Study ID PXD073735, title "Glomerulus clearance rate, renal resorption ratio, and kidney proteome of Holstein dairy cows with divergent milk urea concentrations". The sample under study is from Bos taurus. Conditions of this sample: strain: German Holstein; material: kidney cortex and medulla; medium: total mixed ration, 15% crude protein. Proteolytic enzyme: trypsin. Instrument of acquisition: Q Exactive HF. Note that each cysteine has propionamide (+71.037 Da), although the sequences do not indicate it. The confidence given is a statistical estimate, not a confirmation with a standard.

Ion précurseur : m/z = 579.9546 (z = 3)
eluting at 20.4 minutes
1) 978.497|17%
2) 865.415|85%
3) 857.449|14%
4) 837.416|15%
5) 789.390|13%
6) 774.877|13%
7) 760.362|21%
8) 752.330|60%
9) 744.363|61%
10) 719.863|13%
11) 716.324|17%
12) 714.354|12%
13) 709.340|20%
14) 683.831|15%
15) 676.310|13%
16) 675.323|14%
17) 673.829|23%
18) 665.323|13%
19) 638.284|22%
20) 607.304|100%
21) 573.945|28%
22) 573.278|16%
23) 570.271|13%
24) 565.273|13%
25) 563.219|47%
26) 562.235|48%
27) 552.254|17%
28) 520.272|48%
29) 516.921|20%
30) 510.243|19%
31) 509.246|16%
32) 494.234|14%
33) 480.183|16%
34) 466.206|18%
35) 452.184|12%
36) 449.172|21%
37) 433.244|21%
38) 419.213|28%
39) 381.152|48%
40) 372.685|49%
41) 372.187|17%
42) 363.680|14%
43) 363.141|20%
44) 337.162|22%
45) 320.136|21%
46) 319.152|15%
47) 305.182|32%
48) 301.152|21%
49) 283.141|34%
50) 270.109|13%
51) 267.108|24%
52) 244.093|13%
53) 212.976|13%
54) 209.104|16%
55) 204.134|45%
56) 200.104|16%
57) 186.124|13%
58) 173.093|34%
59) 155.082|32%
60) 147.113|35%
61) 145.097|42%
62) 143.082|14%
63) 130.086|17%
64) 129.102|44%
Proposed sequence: ATQAHENIIH(ox)SSGATGK
Estimated probability: 0.50
Other possibilities: none close
Precursor neutral mass: 1736.842 Da
Assignments: 129.102 y1-H2O; 130.086 y1-NH3; 145.097 a2; 147.113 y1; 155.082 b2-H2O; 173.093 b2; 186.124 y2-H2O; 200.104 int(QA); 204.134 y2; 209.104 int(AH); 244.093 int(EN); 267.108 int(HE); 283.141 b3-H2O; 301.152 b3; 305.182 y3; 337.162 int(QAH); 363.141 int(HEN-H2O); 372.187 b4; 381.152 int(HEN); 433.244 y5; 466.206 int(QAHE); 494.234 int(HENI); 509.246 b5; 520.272 y6; 573.945 parent-H2O³⁺; 607.304 y7; 638.284 b6; 675.323 y13-NH3²⁺; 683.831 y13²⁺; 752.330 b7; 760.362 y8; 774.877 y15-NH3²⁺; 837.416 a8; 865.415 b8; 978.497 b9